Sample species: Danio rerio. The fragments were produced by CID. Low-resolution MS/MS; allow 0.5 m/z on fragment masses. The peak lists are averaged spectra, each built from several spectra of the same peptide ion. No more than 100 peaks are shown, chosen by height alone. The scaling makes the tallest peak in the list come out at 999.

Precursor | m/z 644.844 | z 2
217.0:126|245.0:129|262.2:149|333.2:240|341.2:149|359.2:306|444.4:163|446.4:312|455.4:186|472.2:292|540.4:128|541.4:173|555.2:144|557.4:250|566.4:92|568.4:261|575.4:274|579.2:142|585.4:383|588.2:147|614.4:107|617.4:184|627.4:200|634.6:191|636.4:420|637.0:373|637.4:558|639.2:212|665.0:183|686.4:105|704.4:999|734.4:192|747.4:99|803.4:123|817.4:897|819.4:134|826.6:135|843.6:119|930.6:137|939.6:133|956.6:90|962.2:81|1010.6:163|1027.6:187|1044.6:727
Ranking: {"LMNLLEELADK": "very high, 99%"}
PTMs: none
Theoretical neutral mass: 1287.6744 Da
Share of listed intensity explained: 59%
Peak annotations: 262.2 [y2] | 333.2 [y3] | 341.2 [b3-H2O] | 359.2 [b3] | 444.4 [a4] | 446.4 [y4] | 472.2 [b4] | 557.4 [a5 or y5-H2O] | 568.4 [b5-NH3] | 575.4 [y5] | 585.4 [b5] | 686.4 [y6-H2O or a6] | 704.4 [y6] | 817.4 [y7] | 843.6 [b7] | 930.6 [y8] | 939.6 [b8-NH3] | 956.6 [b8] | 1010.6 [b9-NH3] | 1027.6 [b9] | 1044.6 [y9]